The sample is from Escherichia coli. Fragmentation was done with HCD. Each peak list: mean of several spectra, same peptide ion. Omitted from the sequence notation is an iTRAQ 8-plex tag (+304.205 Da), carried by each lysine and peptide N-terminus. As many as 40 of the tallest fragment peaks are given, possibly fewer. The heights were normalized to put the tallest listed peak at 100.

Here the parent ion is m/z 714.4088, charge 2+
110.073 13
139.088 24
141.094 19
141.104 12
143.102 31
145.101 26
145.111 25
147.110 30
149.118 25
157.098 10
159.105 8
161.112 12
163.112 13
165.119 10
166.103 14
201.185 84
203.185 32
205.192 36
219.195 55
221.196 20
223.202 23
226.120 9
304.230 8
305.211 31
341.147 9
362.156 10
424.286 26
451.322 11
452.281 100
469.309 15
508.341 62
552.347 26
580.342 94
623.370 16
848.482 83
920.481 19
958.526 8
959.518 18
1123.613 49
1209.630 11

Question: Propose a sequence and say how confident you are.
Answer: FQPQDGK
Confidence: 0.99

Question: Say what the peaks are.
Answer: 226.120 (int. QP) | 305.211 (tag ion) | 341.147 (int. PQD) | 424.286 (a1) | 451.322 (y1) | 452.281 (b1) | 508.341 (y2) | 552.347 (a2) | 580.342 (b2) | 623.370 (y3) | 848.482 (y5) | 920.481 (b5) | 958.526 (y6-H2O)